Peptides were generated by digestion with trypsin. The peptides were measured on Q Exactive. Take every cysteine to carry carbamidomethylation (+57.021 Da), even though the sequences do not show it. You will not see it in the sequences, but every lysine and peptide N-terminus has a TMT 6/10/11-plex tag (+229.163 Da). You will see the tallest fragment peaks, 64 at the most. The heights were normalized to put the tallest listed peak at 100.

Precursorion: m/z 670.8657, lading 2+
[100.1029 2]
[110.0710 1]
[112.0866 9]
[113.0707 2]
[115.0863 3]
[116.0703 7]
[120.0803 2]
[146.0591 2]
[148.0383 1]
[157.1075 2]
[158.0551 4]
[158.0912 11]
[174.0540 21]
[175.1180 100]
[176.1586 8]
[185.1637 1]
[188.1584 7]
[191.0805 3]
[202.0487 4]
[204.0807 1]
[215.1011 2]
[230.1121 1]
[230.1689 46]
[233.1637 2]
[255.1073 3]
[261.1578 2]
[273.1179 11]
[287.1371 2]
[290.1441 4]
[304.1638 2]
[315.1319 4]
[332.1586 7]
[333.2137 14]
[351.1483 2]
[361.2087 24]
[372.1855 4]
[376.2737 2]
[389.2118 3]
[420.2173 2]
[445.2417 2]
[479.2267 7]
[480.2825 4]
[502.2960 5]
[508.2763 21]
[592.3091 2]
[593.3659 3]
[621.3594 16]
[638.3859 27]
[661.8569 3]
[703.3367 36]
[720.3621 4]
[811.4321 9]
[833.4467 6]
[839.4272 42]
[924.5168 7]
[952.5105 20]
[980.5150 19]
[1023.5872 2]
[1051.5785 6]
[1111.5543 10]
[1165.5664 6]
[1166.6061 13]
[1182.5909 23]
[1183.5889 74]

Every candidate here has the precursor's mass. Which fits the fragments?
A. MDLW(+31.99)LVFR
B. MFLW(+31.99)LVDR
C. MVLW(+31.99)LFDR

Which one? B, MFLW(+31.99)LVDR.

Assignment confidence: 0.90
Identified fragments: 112.09 imm R-NH3 | 120.08 imm F | 157.11 y1-H2O | 158.09 y1-NH3 | 175.12 y1 | 215.10 internal-VD | 230.17 intact tag | 233.16 internal-FL-CO | 261.16 internal-FL | 273.12 y2-NH3 | 290.14 y2 | 304.16 internal-LW(+31.99)-CO | 332.16 internal-LW(+31.99) | 333.21 a1 | 361.21 b1 | 372.19 y3-NH3 | 389.21 y3 | 445.24 internal-LW(+31.99)L | 479.23 internal-FLW(+31.99) | 480.28 a2 | 502.30 y4 | 508.28 b2 | 592.31 internal-FLW(+31.99)L | 593.37 a3 | 621.36 b3 | 661.86 parent-H2O²⁺ | 703.34 y5-NH3 | 720.36 y5 | 811.43 a4 | 833.45 y6 | 839.43 b4 | 924.52 a5 | 952.51 b5 | 980.52 y7 | 1023.59 a6 | 1051.58 b6 | 1166.61 b7